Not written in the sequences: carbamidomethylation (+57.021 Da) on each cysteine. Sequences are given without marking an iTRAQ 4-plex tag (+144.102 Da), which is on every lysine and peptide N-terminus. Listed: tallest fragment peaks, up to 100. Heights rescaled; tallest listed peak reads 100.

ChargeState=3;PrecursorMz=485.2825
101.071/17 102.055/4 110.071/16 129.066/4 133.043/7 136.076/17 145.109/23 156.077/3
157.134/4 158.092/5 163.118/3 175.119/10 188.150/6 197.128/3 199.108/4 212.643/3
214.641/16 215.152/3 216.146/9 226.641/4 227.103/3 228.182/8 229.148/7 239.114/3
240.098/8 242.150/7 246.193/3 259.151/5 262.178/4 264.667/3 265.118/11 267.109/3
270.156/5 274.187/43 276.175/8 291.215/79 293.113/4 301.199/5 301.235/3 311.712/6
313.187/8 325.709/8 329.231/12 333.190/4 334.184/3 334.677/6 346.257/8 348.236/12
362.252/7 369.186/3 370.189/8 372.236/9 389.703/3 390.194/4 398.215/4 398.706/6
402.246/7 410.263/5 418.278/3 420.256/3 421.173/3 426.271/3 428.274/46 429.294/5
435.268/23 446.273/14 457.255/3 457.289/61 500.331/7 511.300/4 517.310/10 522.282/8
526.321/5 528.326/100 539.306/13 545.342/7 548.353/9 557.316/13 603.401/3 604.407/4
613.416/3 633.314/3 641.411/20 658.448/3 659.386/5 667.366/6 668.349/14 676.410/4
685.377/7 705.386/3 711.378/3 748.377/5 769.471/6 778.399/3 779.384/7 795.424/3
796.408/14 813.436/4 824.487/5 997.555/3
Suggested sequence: ALQALQQEHK
Assignment confidence: 0.99
Other candidates: none
Formula: C58[13C]6H108N18[15N]2O18
Theoretical neutral mass: 1452.8292 Da
Mass error: -2.5 ppm
Intensity explained: 64%
Bond coverage: 9 of 9
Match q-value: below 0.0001
Protein match: Vacuolar protein-sorting-associated protein 25 (Vps25, Q9CQ80)
Residues whose order the peaks leave open: none
Fragment assignments:
* 291.22 = y1
* 428.27 = y2
* 214.64 = y2++
* 557.32 = y3
* 685.38 = y4
* 813.44 = y5
* 997.56 = y7
* 333.19 = y7+++
* 216.15 = b1
* 329.23 = b2
* 457.29 = b3
* 528.33 = b4
* 641.41 = b5
* 769.47 = b6
* 274.19 = y1-NH3
* 410.26 = y2-H2O
* 539.31 = y3-H2O
* 270.16 = y3-H2O++
* 667.37 = y4-H2O
* 668.35 = y4-NH3
* 334.18 = y4-H2O++
* 334.68 = y4-NH3++
* 795.42 = y5-H2O
* 796.41 = y5-NH3
* 398.22 = y5-H2O++
* 398.71 = y5-NH3++
* 511.30 = b4-NH3
* 188.15 = a1
* 301.24 = a2
* 429.29 = a3
* 500.33 = a4
* 613.42 = a5
* 239.11 = internal EH-CO
* 242.15 = internal LQ
* 267.11 = internal EH
* 313.19 = internal LQA
* 426.27 = internal LQAL
* 101.07 = imm Q
* 102.06 = imm E
* 110.07 = imm H
* 145.11 = whole tag

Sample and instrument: The specimen is from Mus musculus. The sample: material: sperm; itraq mix: Cmtm4 knockout and wild type. Digest: trypsin. Mass spectrometer: Q Exactive.